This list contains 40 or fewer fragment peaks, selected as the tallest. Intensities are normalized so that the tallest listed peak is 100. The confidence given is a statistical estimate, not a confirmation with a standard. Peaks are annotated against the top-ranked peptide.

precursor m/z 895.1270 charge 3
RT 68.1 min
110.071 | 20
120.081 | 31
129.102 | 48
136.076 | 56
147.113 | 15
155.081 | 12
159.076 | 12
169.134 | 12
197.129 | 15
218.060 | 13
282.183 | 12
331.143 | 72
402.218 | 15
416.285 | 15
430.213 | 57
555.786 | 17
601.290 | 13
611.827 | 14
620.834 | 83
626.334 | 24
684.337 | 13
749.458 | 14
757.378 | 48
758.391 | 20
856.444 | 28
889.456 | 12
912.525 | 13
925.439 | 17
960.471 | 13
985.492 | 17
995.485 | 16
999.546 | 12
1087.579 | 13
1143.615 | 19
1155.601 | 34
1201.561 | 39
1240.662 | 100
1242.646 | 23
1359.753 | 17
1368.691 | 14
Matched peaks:
ion	m/z
H immonium	110.071
F immonium	120.081
y(1)-H2O	129.102
y(1)	147.113
b(11)-H2O++	555.786
precursor-NH3+++	889.456
Call: VTLSEGPHHVAIFKDSGREFDLTK (possible); else QLEETKALQGQMTGHQTAVDTLRK (unlikely)
Observed mass: 2682.359 Da

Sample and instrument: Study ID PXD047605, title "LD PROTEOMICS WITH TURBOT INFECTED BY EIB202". Taxon: Scophthalmus maximus. Sample details: material: liver lipid droplets; time: 48 hours post-injection; treatment: PBS injection (control). Proteolysis: trypsin. Fragmentation: HCD; instrument: Q Exactive HF.